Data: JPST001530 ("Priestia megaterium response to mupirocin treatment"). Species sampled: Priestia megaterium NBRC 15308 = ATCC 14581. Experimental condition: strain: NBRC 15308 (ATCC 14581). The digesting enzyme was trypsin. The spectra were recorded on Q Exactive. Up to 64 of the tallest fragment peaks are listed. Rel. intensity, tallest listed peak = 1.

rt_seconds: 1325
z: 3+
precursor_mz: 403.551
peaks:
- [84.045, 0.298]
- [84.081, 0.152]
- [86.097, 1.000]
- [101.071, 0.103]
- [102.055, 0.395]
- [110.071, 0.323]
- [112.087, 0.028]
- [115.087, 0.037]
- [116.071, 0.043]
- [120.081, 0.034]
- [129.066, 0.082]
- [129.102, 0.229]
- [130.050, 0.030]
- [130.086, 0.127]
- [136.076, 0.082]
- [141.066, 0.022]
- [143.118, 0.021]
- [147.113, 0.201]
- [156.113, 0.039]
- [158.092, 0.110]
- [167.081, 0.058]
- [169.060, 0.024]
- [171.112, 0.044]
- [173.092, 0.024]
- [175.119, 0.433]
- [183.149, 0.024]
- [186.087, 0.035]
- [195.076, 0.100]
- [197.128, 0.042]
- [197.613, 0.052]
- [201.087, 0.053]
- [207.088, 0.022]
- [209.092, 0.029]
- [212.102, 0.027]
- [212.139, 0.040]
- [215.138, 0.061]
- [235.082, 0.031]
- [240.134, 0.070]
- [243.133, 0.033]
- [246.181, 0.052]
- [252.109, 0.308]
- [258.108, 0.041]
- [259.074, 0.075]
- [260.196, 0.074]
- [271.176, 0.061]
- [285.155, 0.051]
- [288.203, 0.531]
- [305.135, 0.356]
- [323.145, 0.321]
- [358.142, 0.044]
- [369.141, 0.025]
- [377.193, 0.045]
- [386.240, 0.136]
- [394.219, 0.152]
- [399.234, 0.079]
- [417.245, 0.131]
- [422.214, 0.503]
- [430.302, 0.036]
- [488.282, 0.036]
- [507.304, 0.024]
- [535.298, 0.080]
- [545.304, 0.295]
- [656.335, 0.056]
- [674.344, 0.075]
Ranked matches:
* HNAVIEGAEIR	high, 99%
Mods: none; Chemical formula: C51H85N17O17; Backbone bonds with an ion: 9 of 10; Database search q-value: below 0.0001; Taxon: Priestia megaterium; Precursor neutral mass: 1207.631 Da; Order not fixed by the main ion series: H1-N2
Annotated peaks:
86.10  imm. L/I
288.20  y2
422.21  b4
175.12  y1
102.06  imm. E
305.14  b3-H2O
110.07  imm. H
323.15  b3
252.11  b2
84.05  imm. E-H2O
545.30  y5
394.22  y7 2+
417.25  y3
158.09  y1-NH3
101.07  int. GA-CO
129.07  int. GA
535.30  b5
399.23  y3-H2O
674.34  y6
215.14  int. IE-CO
271.18  y2-NH3
656.34  y6-H2O
201.09  int. AE
285.16  int. NAV
171.11  int. AV
258.11  int. EGA
488.28  y4
186.09  int. NA
243.13  int. IE
235.08  b2-NH3
112.09  imm. R-NH3
507.30  a5
173.09  int. AE-CO
143.12  int. AV-CO